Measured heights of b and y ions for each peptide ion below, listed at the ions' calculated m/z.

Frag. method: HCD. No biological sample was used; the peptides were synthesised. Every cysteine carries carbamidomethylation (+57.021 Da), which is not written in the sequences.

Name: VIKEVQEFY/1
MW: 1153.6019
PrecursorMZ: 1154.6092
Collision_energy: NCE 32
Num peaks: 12
182.081 5 y1
213.160 9 b2
329.150 10 y2
341.255 20 b3
470.297 100 b4
569.366 40 b5
586.251 4 y4
697.424 22 b6
826.467 29 b7
942.457 26 y7
973.535 18 b8
1055.541 3 y8

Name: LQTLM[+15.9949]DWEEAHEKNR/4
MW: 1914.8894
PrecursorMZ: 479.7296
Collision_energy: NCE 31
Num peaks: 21
175.119 19 y1
242.150 26 b2
289.162 5 y2
342.183 20 y5^2
343.198 16 b3
377.701 25 y6^2
417.257 15 y3
442.223 29 y7^2
456.282 14 b4
506.744 100 y8^2
525.240 4 y12^3
546.299 23 y4
558.923 2 y13^3
599.784 34 y9^2
603.317 2 b5
657.297 42 y10^2
718.344 13 b6
730.815 19 y11^2
754.395 10 y6
883.438 8 y7
1012.481 4 y8

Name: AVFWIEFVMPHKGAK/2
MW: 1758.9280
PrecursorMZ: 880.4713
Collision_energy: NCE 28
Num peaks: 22
147.113 14 y1
171.113 20 b2
275.171 26 y3
318.181 71 b3
403.266 18 y4
504.261 61 b4
572.303 10 y10^2
617.345 23 b5
628.845 10 y11^2
637.378 75 y6
721.884 28 y12^2
746.387 15 b6
768.419 61 y7
795.419 50 y13^2
867.487 39 y8
893.456 23 b7
992.524 14 b8
1014.555 72 y9
1143.598 100 y10
1220.617 9 b10
1256.682 64 y11
1442.761 15 y12

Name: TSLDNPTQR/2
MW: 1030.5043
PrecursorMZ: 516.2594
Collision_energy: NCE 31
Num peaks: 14
175.119 20 y1
189.087 47 b2
251.143 4 y4^2
303.178 8 y2
308.164 3 y5^2
404.225 11 y3
417.198 12 b4
422.220 16 y7^2
501.278 100 y4
615.321 72 y5
730.348 97 y6
843.432 60 y7
857.400 4 b8
930.464 11 y8

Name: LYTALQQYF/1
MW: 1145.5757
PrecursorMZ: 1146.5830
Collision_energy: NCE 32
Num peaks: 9
166.086 35 y1
277.155 50 b2
329.150 59 y2
378.202 71 b3
449.239 100 b4
457.208 17 y3
562.324 48 b5
690.382 34 b6
818.441 39 b7

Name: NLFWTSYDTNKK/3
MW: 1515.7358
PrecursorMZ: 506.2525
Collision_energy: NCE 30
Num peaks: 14
147.113 39 y1
228.134 35 b2
275.208 4 y2
375.203 13 b3
384.698 6 y6^2
389.251 4 y3
478.738 37 y8^2
490.298 25 y4
571.777 51 y9^2
605.325 36 y5
645.312 61 y10^2
768.389 34 y6
956.468 100 y8
1142.548 13 y9

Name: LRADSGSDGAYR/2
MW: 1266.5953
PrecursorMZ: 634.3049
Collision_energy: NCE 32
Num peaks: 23
175.119 31 y1
270.192 11 b2
338.182 2 y2
341.230 3 b3
401.688 1 b8^2
430.199 3 b9^2
456.257 46 b4
465.717 1 b10^2
466.241 100 y4
543.289 3 b5
577.763 7 y11^2
581.268 4 y5
600.310 2 b6
668.300 3 y6
687.342 1 b7
725.321 10 y7
802.369 78 b8
812.353 57 y8
859.390 12 b9
927.380 13 y9
930.428 30 b10
998.417 40 y10
1093.491 14 b11

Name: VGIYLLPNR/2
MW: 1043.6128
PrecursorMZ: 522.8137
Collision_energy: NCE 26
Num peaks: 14
157.097 5 b2
175.119 7 y1
270.181 25 b3
386.215 59 y3
388.227 9 y6^2
433.245 15 b4
444.769 8 y7^2
499.299 56 y4
546.329 15 b5
612.383 68 y5
659.413 9 b6
775.446 100 y6
888.530 5 y7
945.552 20 y8